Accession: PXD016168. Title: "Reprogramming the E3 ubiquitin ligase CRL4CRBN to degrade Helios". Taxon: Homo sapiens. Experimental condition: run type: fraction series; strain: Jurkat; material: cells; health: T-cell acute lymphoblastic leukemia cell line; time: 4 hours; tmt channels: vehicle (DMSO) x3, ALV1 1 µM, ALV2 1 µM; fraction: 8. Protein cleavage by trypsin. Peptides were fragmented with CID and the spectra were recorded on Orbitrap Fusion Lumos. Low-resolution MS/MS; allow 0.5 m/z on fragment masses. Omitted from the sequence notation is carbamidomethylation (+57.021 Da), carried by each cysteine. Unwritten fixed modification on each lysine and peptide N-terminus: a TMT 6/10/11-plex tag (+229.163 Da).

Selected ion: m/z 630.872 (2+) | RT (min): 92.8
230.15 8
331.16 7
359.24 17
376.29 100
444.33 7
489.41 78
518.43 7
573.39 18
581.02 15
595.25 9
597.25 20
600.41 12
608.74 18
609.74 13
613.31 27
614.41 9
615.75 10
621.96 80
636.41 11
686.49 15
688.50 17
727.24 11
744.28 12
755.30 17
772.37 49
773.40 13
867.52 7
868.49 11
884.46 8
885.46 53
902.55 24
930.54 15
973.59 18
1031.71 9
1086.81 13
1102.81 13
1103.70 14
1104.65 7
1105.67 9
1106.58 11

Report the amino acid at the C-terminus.
The residue is arginine (R).

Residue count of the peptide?
The peptide is 9 residues long.

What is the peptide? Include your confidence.
TLELSEALR 99%

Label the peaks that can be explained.
621.96 prec-H2O++ | 902.55 b(6) | 573.39 b(3) | 973.59 b(7) | 688.50 y(6) | 359.24 y(3) | 686.49 b(4) | 930.54 y(8) | 1086.81 b(8) | 884.46 b(6)-H2O | 444.33 b(2) | 331.16 b(1)

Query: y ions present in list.
y3, y6 and y8.